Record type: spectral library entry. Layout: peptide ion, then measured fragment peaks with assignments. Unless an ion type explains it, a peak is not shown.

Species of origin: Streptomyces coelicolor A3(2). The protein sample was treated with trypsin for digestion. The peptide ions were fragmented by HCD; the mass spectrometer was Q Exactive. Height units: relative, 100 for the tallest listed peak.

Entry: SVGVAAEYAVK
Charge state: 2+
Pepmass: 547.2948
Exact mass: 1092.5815
#  m/z (Th)  I  assignment
1  115.086  4  internal AA-CO
2  129.101  45  y1-H2O
3  130.085  7  y1-NH3
4  136.075  26  immonium Y
5  143.081  7  internal AA
6  147.112  13  y1
7  159.112  100  a2
8  187.106  24  b2
9  201.086  5  internal AE
10  228.132  5  internal GVA
11  235.106  7  internal YA
12  244.127  19  b3
13  246.179  8  y2
14  272.122  7  internal AAE
15  317.215  6  y3
16  364.148  9  internal AEY
17  435.183  7  internal AAEY
18  480.278  11  y4
19  680.356  7  y6
20  751.390  18  y7
21  907.480  16  y9
P(correct): 0.99

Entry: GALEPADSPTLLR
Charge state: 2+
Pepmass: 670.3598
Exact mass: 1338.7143
#  m/z (Th)  I  assignment
1  101.070  5  a2
2  102.054  4  immonium E
3  129.065  4  b2
4  141.101  11  internal PA-CO
5  158.090  2  y1-NH3
6  169.096  8  internal PA
7  175.118  19  y1
8  181.096  5  internal PT-H2O
9  185.090  2  internal SP
10  185.127  2  internal AL
11  187.070  6  internal AD
12  197.127  13  internal TL-H2O
13  199.106  6  internal PT
14  214.153  2  a3
15  215.137  5  internal TL
16  224.137  2  b3-H2O
17  242.148  30  b3
18  243.131  19  internal LE
19  284.121  9  internal PAD
20  288.199  2  y2
21  312.187  2  internal PTL
22  371.153  3  internal PADS
23  485.268  10  y9(2+)
24  582.356  2  y5-NH3
25  599.382  16  y5
26  686.414  63  y6
27  801.440  18  y7
28  872.477  19  y8
29  952.507  5  y9-NH3
30  969.528  100  y9
31  1080.555  2  y10-H2O
32  1098.568  5  y10
P(correct): 0.99

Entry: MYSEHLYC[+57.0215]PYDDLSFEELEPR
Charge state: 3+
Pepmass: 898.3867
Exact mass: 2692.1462
#  m/z (Th)  I  assignment
1  110.071  17  immonium H
2  120.080  16  immonium F
3  136.075  13  immonium Y
4  175.118  10  y1
5  201.123  9  internal LS
6  255.144  10  y2-NH3
7  272.169  100  y2
8  401.211  10  y3
9  491.173  30  internal PYDD
10  643.336  32  y5
11  648.243  9  b5
12  761.327  11  b6
13  772.379  26  y6
14  919.457  23  y7
15  924.400  13  b7
16  1006.473  44  y8
17  1084.425  15  b8
18  1349.620  9  y11
P(correct): 0.99

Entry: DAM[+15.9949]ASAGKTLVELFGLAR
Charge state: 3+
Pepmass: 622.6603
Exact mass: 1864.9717
#  m/z (Th)  I  assignment
1  120.080  62  immonium F
2  143.117  8  internal GL-CO
3  158.091  9  y1-NH3
4  159.075  40  a2
5  171.111  10  internal GL
6  175.117  33  y1
7  185.127  20  internal LA
8  185.163  23  internal LV-CO
9  186.122  53  internal GK
10  187.071  32  b2
11  187.143  10  internal TL-CO
12  213.159  9  internal LV
13  215.137  23  internal TL
14  219.079  18  internal AM[+15.9949]
15  242.149  10  internal GLA
16  270.106  21  b3-CH4SO
17  318.179  18  internal LFG
18  334.105  41  b3
19  359.238  8  y3
20  416.258  67  y4
21  563.325  100  y5
22  676.408  61  y6
23  805.448  88  y7
24  849.371  15  b9
25  904.520  48  y8
26  1017.597  28  y9
27  1118.644  39  y10
P(correct): 0.99